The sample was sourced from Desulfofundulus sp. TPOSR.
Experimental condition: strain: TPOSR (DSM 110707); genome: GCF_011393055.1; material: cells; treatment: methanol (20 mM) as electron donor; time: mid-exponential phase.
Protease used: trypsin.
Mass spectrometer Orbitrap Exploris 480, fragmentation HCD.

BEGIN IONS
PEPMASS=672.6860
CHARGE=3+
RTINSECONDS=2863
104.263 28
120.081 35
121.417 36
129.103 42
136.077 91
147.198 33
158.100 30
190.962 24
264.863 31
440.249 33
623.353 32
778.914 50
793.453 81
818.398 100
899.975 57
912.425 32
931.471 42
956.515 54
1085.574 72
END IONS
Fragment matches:
818.398	y(7)
931.471	y(8) +L
623.353	b(5)
793.453	b(7) +LG
956.515	b(8) +Y
1085.574	b(9) +E
129.103	y(1)-H2O
136.077	imm. Y
Candidate: (-17.03)-QRLLELGYELGEEELNK
Estimated confidence: 90%
Other possibilities: none
Formula: C89H142N22O31
Protein: 2-isopropylmalate synthase (leuA, A0A1M6E579)
Location: 339-355
Order taken from the database: Q1-E5, L6-G7, G11-K17